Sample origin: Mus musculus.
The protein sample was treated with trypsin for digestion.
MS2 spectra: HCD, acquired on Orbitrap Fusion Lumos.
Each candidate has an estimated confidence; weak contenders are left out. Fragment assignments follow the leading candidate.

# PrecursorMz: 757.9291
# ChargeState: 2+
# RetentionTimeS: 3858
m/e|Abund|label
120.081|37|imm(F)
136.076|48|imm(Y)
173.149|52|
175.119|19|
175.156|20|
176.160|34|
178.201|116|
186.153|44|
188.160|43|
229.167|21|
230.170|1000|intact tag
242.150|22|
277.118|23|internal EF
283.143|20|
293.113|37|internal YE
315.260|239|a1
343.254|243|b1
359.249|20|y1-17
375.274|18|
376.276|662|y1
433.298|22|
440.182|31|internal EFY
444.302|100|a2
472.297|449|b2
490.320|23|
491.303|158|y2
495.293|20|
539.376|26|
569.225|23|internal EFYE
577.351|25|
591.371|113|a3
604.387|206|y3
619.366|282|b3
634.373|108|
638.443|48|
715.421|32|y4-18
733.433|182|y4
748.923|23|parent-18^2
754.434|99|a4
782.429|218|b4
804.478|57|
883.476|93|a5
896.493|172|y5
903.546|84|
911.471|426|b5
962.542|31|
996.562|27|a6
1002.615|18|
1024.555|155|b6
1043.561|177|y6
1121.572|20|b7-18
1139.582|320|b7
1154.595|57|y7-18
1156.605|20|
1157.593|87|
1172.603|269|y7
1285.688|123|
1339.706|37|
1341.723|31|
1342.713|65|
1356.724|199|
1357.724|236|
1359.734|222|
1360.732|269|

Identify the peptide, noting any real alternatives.
(+229.16)-IEFYELDK(+229.16) (confident, 99%)

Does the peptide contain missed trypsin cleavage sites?
Zero missed sites.